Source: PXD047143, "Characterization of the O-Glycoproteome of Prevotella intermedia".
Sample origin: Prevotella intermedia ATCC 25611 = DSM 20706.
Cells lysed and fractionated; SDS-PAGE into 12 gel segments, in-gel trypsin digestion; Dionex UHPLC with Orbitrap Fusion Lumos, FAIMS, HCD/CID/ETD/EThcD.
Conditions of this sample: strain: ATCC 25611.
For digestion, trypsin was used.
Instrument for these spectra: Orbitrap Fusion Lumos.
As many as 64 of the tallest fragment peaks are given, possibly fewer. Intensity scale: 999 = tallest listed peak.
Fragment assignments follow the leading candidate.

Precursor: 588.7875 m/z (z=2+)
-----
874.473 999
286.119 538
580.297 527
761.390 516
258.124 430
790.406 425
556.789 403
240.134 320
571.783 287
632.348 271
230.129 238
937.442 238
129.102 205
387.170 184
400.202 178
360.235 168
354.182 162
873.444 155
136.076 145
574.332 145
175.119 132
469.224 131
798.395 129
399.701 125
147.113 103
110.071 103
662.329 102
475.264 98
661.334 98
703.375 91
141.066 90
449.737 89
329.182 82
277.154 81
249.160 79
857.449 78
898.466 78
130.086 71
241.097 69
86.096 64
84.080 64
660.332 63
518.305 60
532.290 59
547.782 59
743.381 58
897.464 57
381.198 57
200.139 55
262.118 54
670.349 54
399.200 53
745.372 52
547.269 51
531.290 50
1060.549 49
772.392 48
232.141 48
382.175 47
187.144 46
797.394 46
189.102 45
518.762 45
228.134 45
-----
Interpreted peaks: 147.113 y1, 360.235 y3, 475.264 y4, 574.332 y5, 703.375 y6, 790.406 y7, 937.442 y8, 469.224 y8^2, 518.762 y9^2, 547.269 y10^2, 141.066 b2, 240.134 b3, 387.170 b4, 129.102 y1-18, 130.086 y1-17, 772.392 y7-18, 873.444 y8-64, 556.789 precursor-64^2, 84.080 imm. K-17
Proposed sequence: (+26.02)-GGVM(+15.99)SEVDGRK
Confidence in the match: 0.85
Share of listed intensity explained: 31% | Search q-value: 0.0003 | Order not fixed by the main ion series: G9-R10